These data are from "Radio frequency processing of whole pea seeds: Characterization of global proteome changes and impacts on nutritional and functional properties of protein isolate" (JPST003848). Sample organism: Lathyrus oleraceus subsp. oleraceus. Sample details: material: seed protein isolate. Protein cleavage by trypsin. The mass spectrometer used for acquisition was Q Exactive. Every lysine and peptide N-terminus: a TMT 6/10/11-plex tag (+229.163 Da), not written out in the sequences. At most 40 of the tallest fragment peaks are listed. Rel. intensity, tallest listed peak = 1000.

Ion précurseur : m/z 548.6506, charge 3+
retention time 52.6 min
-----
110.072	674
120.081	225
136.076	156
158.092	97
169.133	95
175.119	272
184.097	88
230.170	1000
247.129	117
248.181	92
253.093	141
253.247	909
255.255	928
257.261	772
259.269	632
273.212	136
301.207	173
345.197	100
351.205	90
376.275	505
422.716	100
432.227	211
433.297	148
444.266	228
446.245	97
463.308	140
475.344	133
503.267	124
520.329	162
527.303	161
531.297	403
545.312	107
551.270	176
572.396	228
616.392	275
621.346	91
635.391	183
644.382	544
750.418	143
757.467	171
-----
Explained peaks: 376.275 = y1, 463.308 = y2, 635.391 = y4, 750.418 = y5, 444.266 = b2, 531.297 = b3, 644.382 = b4, 757.467 = b5, 110.072 = imm(H), 230.170 = intact tag
Peptide call: VDSLIHDATSK (99%)
Modifications: only the fixed ones
Chemical formula: C66[13C]8H124N16[15N]2O23
Cleavages seen: 8 of 10
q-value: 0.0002
Protein match: Succinate-semialdehyde dehydrogenase (KIW84_010327, A0A9D4YJN2)
Protein positions: 429-439
Protein's organism: Pisum sativum
Observed mass: 1642.930 Da
Order not fixed by the main ion series: V1-D2, A8-T9